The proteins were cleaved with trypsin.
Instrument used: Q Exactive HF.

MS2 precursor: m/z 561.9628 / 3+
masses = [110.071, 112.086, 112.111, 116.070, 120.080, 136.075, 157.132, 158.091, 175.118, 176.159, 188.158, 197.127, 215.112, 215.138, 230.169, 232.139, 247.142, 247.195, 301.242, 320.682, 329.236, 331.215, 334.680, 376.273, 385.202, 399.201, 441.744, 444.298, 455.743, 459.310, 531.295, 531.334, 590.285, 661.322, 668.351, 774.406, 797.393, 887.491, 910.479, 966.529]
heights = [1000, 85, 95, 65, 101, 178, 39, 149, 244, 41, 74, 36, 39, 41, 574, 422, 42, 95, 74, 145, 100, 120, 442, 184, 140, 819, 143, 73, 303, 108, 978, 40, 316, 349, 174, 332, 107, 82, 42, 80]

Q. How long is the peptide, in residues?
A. Length: 14 residues.

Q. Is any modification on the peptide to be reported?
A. Yes, it bears a TMT 6/10/11-plex tag on the N-terminus.

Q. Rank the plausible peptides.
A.
- [TMT6plex]-VSDHEILAGSVDGR, very high

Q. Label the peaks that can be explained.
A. 175.12 = y1; 232.14 = y2; 590.29 = y6; 661.32 = y7; 774.41 = y8; 887.49 = y9; 385.20 = y11+++; 329.24 = b1; 531.30 = b3; 668.35 = b4; 334.68 = b4++; 797.39 = b5; 399.20 = b5++; 910.48 = b6; 455.74 = b6++; 158.09 = y1-NH3; 215.11 = y2-NH3; 301.24 = a1; 110.07 = imm H; 112.09 = imm R-NH3; 230.17 = intact tag